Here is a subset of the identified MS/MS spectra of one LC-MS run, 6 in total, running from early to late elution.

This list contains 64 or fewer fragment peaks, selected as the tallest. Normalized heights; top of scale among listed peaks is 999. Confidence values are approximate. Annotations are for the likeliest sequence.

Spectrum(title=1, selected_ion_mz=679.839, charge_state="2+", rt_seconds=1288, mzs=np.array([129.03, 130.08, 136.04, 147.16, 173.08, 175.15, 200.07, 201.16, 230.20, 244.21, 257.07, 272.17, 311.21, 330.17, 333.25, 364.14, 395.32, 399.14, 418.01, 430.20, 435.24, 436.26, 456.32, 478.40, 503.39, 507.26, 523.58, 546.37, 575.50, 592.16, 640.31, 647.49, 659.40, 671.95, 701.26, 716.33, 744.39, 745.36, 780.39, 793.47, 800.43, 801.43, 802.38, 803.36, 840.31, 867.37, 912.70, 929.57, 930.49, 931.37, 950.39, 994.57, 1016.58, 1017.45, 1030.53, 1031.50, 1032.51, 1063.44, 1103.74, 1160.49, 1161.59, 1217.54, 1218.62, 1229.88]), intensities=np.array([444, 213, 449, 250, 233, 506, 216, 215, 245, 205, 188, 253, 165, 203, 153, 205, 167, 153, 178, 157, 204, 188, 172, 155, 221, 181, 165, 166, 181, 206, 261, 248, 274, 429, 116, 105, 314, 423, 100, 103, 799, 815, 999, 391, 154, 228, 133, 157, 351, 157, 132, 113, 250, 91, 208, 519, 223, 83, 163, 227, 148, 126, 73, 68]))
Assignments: 175.15 [y1+ +R] | 801.43 [y6+] | 929.57 [y7+ +Q] | 1229.88 [y10+ +GGW] | 244.21 [b3+ +EGG] | 430.20 [b4+ +W]
Proposed peptide: EGGWQNEARRR
Certainty: 90%
Monoisotopic mass: 1357.6599 Da
Bonds covered: 5 of 10
Residues whose order the peaks leave open: N6-R10

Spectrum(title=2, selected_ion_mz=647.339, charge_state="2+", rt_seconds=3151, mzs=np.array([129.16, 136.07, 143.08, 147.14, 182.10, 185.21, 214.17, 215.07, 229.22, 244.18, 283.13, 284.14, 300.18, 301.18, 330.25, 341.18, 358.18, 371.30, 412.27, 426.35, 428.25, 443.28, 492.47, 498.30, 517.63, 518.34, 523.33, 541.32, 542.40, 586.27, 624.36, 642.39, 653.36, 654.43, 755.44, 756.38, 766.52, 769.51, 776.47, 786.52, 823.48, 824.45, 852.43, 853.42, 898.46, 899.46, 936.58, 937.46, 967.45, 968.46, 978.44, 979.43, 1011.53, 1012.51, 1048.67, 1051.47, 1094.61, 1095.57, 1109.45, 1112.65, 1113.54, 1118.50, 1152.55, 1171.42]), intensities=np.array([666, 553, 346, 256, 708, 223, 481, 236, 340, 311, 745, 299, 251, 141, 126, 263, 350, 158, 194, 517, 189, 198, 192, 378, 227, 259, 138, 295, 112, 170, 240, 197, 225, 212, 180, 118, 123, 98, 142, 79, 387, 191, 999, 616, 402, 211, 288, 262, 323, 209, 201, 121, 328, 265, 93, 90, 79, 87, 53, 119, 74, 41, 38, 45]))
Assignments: 182.10 [y1+ +Y] | 283.13 [y2+ +T] | 653.36 [y5+ +KEI] | 766.52 [y6+ +L] | 823.48 [y7+ +G] | 412.27 [y7++] | 936.58 [y8+ +L] | 229.22 [b3+ +GGN] | 358.18 [b4+ +E] | 769.51 [b8+] | 898.46 [b9+ +E] | 1011.53 [b10+ +I] | 1112.65 [b11+ +T] | 341.18 [b4-NH3+] | 624.36 [b7-NH3+] | 1094.61 [b11-H2O+] | 1095.57 [b11-NH3+] | 330.25 [a4+] | 443.28 [a5+] | 136.07 [immonium Y] | 824.45 [y7+ iso1] | 899.46 [b9+ iso1] | 1012.51 [b10+ iso1] | 1113.54 [b11+ iso1]
Proposed peptide: GGNELGLKEITY
Certainty: 99%
Monoisotopic mass: 1292.6612 Da
Bonds covered: 9 of 11
Residues whose order the peaks leave open: G1-N3

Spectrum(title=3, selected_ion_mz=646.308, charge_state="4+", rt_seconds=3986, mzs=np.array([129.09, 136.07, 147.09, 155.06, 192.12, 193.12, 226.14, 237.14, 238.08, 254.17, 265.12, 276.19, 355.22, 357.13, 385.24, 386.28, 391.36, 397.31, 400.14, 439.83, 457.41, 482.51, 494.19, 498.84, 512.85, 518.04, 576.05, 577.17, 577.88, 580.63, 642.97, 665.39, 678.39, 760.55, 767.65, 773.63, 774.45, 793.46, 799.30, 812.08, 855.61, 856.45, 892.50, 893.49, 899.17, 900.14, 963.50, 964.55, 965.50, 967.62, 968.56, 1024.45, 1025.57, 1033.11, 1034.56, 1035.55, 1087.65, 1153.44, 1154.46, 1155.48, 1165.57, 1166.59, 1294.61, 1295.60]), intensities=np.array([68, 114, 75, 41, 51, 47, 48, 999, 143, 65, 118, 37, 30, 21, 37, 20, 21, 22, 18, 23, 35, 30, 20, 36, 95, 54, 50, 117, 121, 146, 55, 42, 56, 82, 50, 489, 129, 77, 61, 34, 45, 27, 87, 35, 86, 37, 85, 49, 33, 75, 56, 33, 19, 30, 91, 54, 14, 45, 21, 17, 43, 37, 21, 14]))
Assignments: 147.09 [y1+ +K] | 276.19 [y2+ +E] | 665.39 [y5+ +EFL] | 793.46 [y6+ +K] | 397.31 [y6++] | 892.50 [y7+ +V] | 963.50 [y8+ +A] | 1034.56 [y9+ +A] | 1165.57 [y10+ +M] | 1294.61 [y11+ +E] | 760.55 [y13++ +PQ] | 812.08 [y14++ +C] | 855.61 [y15++ +S] | 899.17 [y16++ +S] | 967.62 [y17++ +H] | 1033.11 [y18++ +M] | 773.63 [y21+++ +PGV] | 265.12 [b2+ +TY] | 580.63 [b11++] | 129.09 [y1-H2O+] | 237.14 [a2+] | 136.07 [immonium Y] | 893.49 [y7+ iso1] | 964.55 [y8+ iso1] | 1035.55 [y9+ iso1] | 1166.59 [y10+ iso1] | 1295.60 [y11+ iso1]
Proposed peptide: TYPGVMHSSCPQEMAAVKEFLEK
Certainty: 90%

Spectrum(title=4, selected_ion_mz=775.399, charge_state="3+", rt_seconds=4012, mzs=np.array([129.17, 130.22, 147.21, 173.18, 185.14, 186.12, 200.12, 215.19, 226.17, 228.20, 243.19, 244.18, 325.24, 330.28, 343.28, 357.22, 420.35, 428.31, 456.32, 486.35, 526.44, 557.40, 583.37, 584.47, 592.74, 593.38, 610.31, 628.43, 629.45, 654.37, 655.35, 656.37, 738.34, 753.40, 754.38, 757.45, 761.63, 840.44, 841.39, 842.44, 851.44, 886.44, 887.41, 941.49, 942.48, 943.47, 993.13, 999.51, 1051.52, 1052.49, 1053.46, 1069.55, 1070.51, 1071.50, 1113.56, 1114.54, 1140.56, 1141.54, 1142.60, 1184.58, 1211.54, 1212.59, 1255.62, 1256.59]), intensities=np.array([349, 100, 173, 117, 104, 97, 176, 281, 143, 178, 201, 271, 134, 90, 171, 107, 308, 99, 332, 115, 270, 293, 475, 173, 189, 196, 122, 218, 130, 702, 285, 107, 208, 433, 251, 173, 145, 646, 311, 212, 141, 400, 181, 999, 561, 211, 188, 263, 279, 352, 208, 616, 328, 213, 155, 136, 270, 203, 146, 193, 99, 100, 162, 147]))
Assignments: 147.21 [y1+ +K] | 420.35 [y4+ +GCI] | 583.37 [y5+ +Y] | 654.37 [y6+ +A] | 753.40 [y7+ +V] | 840.44 [y8+ +S] | 941.49 [y9+ +T] | 1069.55 [y10+ +Q] | 1140.56 [y11+ +A] | 1211.54 [y12+ +A] | 244.18 [b2+ +DK] | 343.28 [b3+ +V] | 456.32 [b4+ +L] | 557.40 [b5+ +T] | 628.43 [b6+ +A] | 757.45 [b7+ +E] | 886.44 [b8+ +E] | 999.51 [b9+ +L] | 1113.56 [b10+ +N] | 1184.58 [b11+ +A] | 592.74 [b11++] | 1255.62 [b12+ +A] | 129.17 [y1-H2O+] | 243.19 [y2-NH3+] | 1051.52 [y10-H2O+] | 1052.49 [y10-NH3+] | 226.17 [b2-H2O+] | 325.24 [b3-H2O+] | 610.31 [b6-H2O+] | 428.31 [a4+] | 584.47 [y5+ iso1] | 655.35 [y6+ iso1] | 754.38 [y7+ iso1] | 841.39 [y8+ iso1] | 887.41 [b8+ iso1] | 942.48 [y9+ iso1] | 1053.46 [y10-NH3+ iso1] | 1070.51 [y10+ iso1] | 1114.54 [b10+ iso1] | 1141.54 [y11+ iso1] | 1256.59 [b12+ iso1]
Proposed peptide: DKVLTAEELNAAQTSVAYGCIK
Certainty: 90%

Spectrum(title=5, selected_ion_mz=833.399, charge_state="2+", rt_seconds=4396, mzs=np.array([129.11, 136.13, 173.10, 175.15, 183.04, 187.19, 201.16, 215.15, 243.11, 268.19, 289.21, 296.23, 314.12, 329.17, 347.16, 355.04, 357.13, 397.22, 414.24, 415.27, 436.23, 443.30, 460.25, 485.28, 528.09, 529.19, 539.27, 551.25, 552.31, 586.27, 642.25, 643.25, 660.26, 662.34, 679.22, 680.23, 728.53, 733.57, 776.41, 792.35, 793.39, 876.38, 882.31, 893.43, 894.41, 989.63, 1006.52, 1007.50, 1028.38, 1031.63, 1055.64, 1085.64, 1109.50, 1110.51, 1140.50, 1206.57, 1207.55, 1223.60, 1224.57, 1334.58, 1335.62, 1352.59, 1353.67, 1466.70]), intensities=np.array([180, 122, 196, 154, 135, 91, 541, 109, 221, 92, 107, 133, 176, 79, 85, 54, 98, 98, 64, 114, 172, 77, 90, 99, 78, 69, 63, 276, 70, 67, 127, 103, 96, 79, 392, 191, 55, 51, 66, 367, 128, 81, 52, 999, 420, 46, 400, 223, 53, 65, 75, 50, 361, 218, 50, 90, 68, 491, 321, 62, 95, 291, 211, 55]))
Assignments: 175.15 [y1+ +R] | 289.21 [y2+ +N] | 436.23 [y3+ +F] | 551.25 [y4+ +D] | 679.22 [y5+ +Q] | 792.35 [y6+ +L] | 893.43 [y7+ +T] | 1006.52 [y8+ +I] | 1109.50 [y9+ +C] | 1223.60 [y10+ +N] | 1352.59 [y11+ +E] | 733.57 [y12++ +L] | 201.16 [b2+ +EA] | 314.12 [b3+ +L] | 443.30 [b4+ +E] | 660.26 [b6+ +NC] | 662.34 [y5-NH3+] | 876.38 [y7-NH3+] | 989.63 [y8-NH3+] | 1206.57 [y10-NH3+] | 1334.58 [y11-H2O+] | 1335.62 [y11-NH3+] | 183.04 [b2-H2O+] | 296.23 [b3-H2O+] | 539.27 [b5-H2O+] | 642.25 [b6-H2O+] | 173.10 [a2+] | 415.27 [a4+] | 552.31 [y4+ iso1] | 680.23 [y5+ iso1] | 793.39 [y6+ iso1] | 894.41 [y7+ iso1] | 1007.50 [y8+ iso1] | 1110.51 [y9+ iso1] | 1207.55 [y10-NH3+ iso1] | 1224.57 [y10+ iso1] | 1353.67 [y11+ iso1]
Proposed peptide: EALENCITLQDFNR
Certainty: 90%

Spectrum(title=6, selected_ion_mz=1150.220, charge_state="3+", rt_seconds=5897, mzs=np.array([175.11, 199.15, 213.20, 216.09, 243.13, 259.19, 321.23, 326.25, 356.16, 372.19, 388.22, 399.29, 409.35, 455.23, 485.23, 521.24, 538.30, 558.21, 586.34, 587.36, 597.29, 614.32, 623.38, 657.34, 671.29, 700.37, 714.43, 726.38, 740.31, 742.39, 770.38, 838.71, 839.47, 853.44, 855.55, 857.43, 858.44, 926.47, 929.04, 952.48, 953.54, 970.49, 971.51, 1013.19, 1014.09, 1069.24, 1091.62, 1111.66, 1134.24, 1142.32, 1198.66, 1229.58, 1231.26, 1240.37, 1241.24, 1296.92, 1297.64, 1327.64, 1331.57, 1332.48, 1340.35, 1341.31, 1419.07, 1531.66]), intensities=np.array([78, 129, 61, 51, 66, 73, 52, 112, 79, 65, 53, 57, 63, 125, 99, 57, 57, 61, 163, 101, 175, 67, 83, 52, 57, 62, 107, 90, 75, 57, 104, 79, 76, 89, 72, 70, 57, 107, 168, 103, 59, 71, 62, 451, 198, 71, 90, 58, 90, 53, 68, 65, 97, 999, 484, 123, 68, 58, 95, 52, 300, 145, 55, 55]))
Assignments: 175.11 [y1+ +R] | 399.29 [y3+ +SH] | 597.29 [y5+ +PT] | 726.38 [y6+ +E] | 926.47 [y8+ +AE] | 1331.57 [y13+] | 1531.66 [y15+ +SL] | 929.04 [y18++ +PLD] | 1013.19 [y20++ +PA] | 1134.24 [y22++ +LE] | 1240.37 [y24++ +PD] | 1296.92 [y25++ +L] | 1340.35 [y26++ +S] | 356.16 [b3+ +LLE] | 485.23 [b4+ +E] | 614.32 [b5+ +E] | 671.29 [b6+ +G] | 770.38 [b7+ +V] | 857.43 [b8+ +S] | 970.49 [b9+ +L] | 1297.64 [b26++] | 1231.26 [y24-H2O++] | 952.48 [b9-H2O+] | 199.15 [a2+] | 586.34 [a5+] | 742.39 [a7+] | 953.54 [b9-H2O+ iso1] | 1332.48 [y13+ iso1]
Proposed peptide: LLEEEGVSLPDLEPAPLDSLCSGASAEEPTSHR
Certainty: 90%

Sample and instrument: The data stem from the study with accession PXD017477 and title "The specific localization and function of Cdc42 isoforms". Source species: Homo sapiens. The study asks whether the two splice isoforms of CDC42, the ubiquitous (CDC42u) and the brain isoform (CDC42b), bind different partners. GFP-tagged constitutively active forms of each isoform, and a GFP-only control, were expressed in HEK cells and pulled down with GFP-Trap beads. Co-precipitated proteins were identified by LC-MS/MS with 4 replicates per condition. Cleavage enzyme: trypsin. Fragmentation: HCD; instrument: Orbitrap Fusion. Fragments were measured at unit resolution, so match them within 0.5 m/z.